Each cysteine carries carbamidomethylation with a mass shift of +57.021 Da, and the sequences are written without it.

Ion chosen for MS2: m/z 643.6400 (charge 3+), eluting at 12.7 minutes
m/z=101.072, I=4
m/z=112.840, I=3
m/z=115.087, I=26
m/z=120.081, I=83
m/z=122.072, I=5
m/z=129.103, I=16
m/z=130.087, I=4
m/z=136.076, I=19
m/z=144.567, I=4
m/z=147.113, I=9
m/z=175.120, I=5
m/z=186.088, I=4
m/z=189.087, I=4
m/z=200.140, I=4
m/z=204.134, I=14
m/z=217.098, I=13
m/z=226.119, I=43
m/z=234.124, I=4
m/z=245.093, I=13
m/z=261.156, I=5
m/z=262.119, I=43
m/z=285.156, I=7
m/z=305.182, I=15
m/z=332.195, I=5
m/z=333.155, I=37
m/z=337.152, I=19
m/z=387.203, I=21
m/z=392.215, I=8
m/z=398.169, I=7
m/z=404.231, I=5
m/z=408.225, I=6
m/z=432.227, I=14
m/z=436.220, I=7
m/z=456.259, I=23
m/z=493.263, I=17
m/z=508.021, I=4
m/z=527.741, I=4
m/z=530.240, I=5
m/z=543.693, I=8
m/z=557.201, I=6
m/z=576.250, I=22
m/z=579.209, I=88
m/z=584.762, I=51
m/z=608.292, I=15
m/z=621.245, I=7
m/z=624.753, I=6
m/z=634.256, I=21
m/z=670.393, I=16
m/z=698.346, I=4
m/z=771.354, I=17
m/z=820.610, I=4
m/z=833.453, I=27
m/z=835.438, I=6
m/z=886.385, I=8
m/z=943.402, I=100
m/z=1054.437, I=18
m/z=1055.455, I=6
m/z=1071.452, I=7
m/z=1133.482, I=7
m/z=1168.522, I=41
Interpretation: FNAVLTNPQGDYDTSTGK picked at isotope +1
Posterior probability: 90%
Alternatives: none found
Mods: none
Molecular formula: C83H126N22O31
Calculated monoisotopic mass: 1926.8959 Da
Backbone bonds with an ion: 14 of 17
Residues the ladder does not order: F1-N2, L5-N7
Peaks accounted for:
147.113 y1
204.134 y2
305.182 y3
392.215 y4
493.263 y5
608.292 y6
771.354 y7
886.385 y8
943.402 y9
1071.452 y10
1168.522 y11
584.762 y11^2+
262.119 b2
333.155 b3
432.227 b4
129.103 y1-H2O
130.087 y1-NH3
1054.437 y10-NH3
576.250 y11-NH3^2+
245.093 b2-NH3
234.124 a2
404.231 a4
186.088 NA internal
189.087 TS internal
226.119 PQ internal
285.156 NAV internal
398.169 PQGD internal
101.072 imm. Q
120.081 imm. F
136.076 imm. Y

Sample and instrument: The sample comes from Homo sapiens. Enzymatic digestion was performed using trypsin. Spectra were acquired by HCD fragmentation.